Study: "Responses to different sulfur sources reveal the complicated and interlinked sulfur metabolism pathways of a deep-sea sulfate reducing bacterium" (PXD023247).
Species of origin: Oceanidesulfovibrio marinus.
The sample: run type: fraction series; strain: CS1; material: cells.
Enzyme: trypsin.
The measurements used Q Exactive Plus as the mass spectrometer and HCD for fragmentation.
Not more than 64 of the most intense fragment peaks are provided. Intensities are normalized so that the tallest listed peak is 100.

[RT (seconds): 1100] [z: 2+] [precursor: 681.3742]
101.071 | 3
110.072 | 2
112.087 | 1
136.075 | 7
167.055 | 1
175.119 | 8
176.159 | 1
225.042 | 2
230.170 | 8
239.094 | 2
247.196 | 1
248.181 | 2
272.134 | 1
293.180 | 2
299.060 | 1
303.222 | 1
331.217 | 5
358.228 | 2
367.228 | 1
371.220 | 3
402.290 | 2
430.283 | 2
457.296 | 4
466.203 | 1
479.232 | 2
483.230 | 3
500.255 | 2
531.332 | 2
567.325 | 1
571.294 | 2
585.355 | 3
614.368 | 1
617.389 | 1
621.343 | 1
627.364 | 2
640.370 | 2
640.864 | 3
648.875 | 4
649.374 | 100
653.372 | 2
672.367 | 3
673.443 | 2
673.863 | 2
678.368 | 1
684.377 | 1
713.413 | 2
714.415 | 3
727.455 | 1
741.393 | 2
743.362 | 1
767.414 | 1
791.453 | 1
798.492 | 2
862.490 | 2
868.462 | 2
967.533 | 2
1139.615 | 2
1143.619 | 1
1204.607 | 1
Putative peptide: (+229.16)-TVTM(+15.99)IAPNNR (prob. 0.99)
Mods: a TMT 6/10/11-plex tag on the N-terminus and oxidation on M4
Mass error: +0.2 ppm
Backbone bonds with an ion: 7 of 9
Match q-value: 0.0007
Termini: one end was not made by the enzyme
Order taken from the database: P7-N9
Assignments: 112.09 is imm. R-NH3, 175.12 is y1+, 230.17 is whole tag, 272.13 is y2-NH3+, 303.22 is a1+, 331.22 is b1+, 402.29 is a2+, 430.28 is b2+, 483.23 is y4-NH3+, 500.26 is y4+, 531.33 is b3+, 571.29 is y5+, 614.37 is b4-CH4SO+, 649.37 is precursor-CH4SO++, 672.37 is precursor-H2O++, 678.37 is b4+, 684.38 is y6+, 727.46 is b5-CH4SO+, 767.41 is y7-CH4SO+, 791.45 is b5+, 798.49 is b6-CH4SO+, 862.49 is b6+, 868.46 is y8-CH4SO+, 967.53 is y9-CH4SO+